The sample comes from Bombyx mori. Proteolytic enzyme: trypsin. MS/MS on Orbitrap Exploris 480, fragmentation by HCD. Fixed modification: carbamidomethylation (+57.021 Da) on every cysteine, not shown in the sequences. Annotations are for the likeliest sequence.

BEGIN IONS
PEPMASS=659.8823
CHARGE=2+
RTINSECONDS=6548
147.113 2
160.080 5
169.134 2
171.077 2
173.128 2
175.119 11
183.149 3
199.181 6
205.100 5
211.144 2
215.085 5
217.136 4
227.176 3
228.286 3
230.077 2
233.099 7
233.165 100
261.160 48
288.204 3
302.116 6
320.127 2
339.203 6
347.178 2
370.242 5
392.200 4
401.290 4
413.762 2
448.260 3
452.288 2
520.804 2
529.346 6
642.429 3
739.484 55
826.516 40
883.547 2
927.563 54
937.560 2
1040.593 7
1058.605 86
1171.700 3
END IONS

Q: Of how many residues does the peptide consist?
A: A total of 11 residues.

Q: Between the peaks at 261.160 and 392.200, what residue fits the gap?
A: The interval measures 131.040 and matches methionine (M), residue mass 131.040.

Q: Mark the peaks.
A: 175.119 y1+, 183.149 internal PI-CO, 199.181 internal IL-CO, 211.144 internal PI, 227.176 internal IL, 233.165 a2+, 261.160 b2+, 288.204 y2+, 302.116 internal MTS-H2O, 320.127 internal MTS, 339.203 internal PIQ, 370.242 y6++, 392.200 b3+, 401.290 y3+, 413.762 y7++, 452.288 internal PIQI, 520.804 y9-H2O++, 529.346 y4+, 642.429 y5+, 739.484 y6+, 826.516 y7+, 927.563 y8+, 1040.593 y9-H2O+, 1058.605 y9+

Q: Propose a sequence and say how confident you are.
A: FIMTSPIQILR
ID confidence: 99%
Competing matches: none in contention

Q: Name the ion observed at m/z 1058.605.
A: The ion y9+ gives the peak at m/z 1058.605; it corresponds to the last 9 residues (MTSPIQILR), charge 1+.